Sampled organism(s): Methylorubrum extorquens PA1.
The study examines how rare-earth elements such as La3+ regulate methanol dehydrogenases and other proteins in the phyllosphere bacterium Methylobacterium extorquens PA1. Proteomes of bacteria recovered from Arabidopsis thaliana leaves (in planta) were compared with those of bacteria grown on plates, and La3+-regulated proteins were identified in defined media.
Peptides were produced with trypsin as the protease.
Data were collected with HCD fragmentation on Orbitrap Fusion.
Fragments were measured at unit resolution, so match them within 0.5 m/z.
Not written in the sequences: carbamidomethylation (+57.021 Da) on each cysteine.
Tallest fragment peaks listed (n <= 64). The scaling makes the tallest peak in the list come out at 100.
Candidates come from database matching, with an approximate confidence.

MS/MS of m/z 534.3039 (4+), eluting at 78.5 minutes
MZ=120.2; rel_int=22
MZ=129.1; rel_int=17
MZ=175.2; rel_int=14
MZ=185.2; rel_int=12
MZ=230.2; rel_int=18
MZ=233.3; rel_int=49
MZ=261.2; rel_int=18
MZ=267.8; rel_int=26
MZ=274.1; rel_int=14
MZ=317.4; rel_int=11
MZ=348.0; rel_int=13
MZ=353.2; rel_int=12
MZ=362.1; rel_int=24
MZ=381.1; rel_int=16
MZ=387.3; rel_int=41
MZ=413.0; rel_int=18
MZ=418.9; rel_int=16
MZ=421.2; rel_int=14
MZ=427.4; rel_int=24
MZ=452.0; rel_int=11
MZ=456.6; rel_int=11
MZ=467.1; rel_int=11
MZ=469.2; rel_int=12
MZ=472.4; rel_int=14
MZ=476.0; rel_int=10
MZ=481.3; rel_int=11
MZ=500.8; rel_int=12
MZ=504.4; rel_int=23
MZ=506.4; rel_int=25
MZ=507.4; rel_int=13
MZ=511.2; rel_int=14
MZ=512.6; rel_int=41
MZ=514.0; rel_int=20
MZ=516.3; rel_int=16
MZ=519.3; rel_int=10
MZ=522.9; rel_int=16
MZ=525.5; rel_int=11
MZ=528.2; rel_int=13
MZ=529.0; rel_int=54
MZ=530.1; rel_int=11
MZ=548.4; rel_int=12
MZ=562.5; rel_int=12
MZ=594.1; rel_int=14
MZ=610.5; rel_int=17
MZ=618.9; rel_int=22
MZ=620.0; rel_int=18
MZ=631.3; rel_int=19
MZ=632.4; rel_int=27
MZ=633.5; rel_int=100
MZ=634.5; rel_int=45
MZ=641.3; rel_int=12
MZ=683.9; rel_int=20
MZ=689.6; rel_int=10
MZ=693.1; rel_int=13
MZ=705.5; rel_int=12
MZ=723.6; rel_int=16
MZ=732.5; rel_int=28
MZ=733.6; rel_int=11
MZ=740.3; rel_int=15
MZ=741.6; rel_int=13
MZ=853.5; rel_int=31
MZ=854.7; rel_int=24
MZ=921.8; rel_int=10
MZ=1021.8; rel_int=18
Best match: TKLPNEGLPYTSTVVFLVR
Certainty: high
PTMs: none; Elemental formula: C99H160N24O28; Theoretical neutral mass: 2133.1834 Da; Error: +1.5 ppm; Intensity explained: 35%; Bond coverage: 10 of 18; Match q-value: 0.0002; Observed mass: 2133.186 Da
Peak annotations:
MZ=120.2; rel_int=22; assignment=imm. F
MZ=129.1; rel_int=17; assignment=?
MZ=175.2; rel_int=14; assignment=y1
MZ=185.2; rel_int=12; assignment=?
MZ=230.2; rel_int=18; assignment=b2
MZ=233.3; rel_int=49; assignment=?
MZ=261.2; rel_int=18; assignment=?
MZ=267.8; rel_int=26; assignment=y4++
MZ=274.1; rel_int=14; assignment=y2
MZ=317.4; rel_int=11; assignment=y5++
MZ=348.0; rel_int=13; assignment=?
MZ=353.2; rel_int=12; assignment=?
MZ=362.1; rel_int=24; assignment=?
MZ=381.1; rel_int=16; assignment=?
MZ=387.3; rel_int=41; assignment=y3
MZ=413.0; rel_int=18; assignment=?
MZ=418.9; rel_int=16; assignment=?
MZ=421.2; rel_int=14; assignment=?
MZ=427.4; rel_int=24; assignment=b8++
MZ=452.0; rel_int=11; assignment=?
MZ=456.6; rel_int=11; assignment=?
MZ=467.1; rel_int=11; assignment=?
MZ=469.2; rel_int=12; assignment=?
MZ=472.4; rel_int=14; assignment=?
MZ=476.0; rel_int=10; assignment=b9++
MZ=481.3; rel_int=11; assignment=?
MZ=500.8; rel_int=12; assignment=?
MZ=504.4; rel_int=23; assignment=?
MZ=506.4; rel_int=25; assignment=?
MZ=507.4; rel_int=13; assignment=?
MZ=511.2; rel_int=14; assignment=?
MZ=512.6; rel_int=41; assignment=?
MZ=514.0; rel_int=20; assignment=?
MZ=516.3; rel_int=16; assignment=?
MZ=519.3; rel_int=10; assignment=?
MZ=522.9; rel_int=16; assignment=?
MZ=525.5; rel_int=11; assignment=?
MZ=528.2; rel_int=13; assignment=?
MZ=529.0; rel_int=54; assignment=?
MZ=530.1; rel_int=11; assignment=?
MZ=548.4; rel_int=12; assignment=?
MZ=562.5; rel_int=12; assignment=?
MZ=594.1; rel_int=14; assignment=?
MZ=610.5; rel_int=17; assignment=?
MZ=618.9; rel_int=22; assignment=?
MZ=620.0; rel_int=18; assignment=?
MZ=631.3; rel_int=19; assignment=?
MZ=632.4; rel_int=27; assignment=?
MZ=633.5; rel_int=100; assignment=y5
MZ=634.5; rel_int=45; assignment=y5 iso1
MZ=641.3; rel_int=12; assignment=y11++
MZ=683.9; rel_int=20; assignment=?
MZ=689.6; rel_int=10; assignment=?
MZ=693.1; rel_int=13; assignment=b13-H2O++
MZ=705.5; rel_int=12; assignment=?
MZ=723.6; rel_int=16; assignment=?
MZ=732.5; rel_int=28; assignment=y6
MZ=733.6; rel_int=11; assignment=y6 iso1
MZ=740.3; rel_int=15; assignment=?
MZ=741.6; rel_int=13; assignment=?
MZ=853.5; rel_int=31; assignment=b8
MZ=854.7; rel_int=24; assignment=?
MZ=921.8; rel_int=10; assignment=?
MZ=1021.8; rel_int=18; assignment=y9